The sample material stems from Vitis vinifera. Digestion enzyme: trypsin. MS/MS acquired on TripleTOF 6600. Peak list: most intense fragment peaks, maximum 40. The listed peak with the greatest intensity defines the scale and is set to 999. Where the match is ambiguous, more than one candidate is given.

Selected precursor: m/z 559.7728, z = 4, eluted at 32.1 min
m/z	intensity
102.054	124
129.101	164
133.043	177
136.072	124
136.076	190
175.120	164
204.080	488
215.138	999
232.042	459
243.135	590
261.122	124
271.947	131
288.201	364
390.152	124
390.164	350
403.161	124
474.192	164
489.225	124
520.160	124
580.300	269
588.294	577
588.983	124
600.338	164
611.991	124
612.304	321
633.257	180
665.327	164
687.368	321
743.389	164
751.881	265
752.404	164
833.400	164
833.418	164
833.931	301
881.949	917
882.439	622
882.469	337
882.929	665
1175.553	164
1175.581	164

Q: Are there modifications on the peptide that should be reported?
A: Yes, list carbamidomethylation on C3.

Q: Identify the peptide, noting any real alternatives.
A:
  LEC(+57.02)APYEVVHSQKDYEIR	very high, 99%

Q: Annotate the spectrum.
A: 102.054: imm. E | 133.043: imm. C(cam) | 136.076: imm. Y | 175.120: y1+ | 215.138: a2+ | 243.135: b2+ | 261.122: internal PY | 288.201: y2+ | 390.164: internal PYE | 403.161: b3+ | 474.192: b4+ | 580.300: y4+ | 588.294: y9++ | 611.991: y15+++ | 665.327: y16+++ | 687.368: y11++ | 743.389: y12-NH3++ | 751.881: y12++ | 833.418: y13++ | 833.931: y13++ iso1 | 881.949: y14++ | 882.439: y14++ iso1 | 882.929: y14++ iso2 | 1175.581: y9+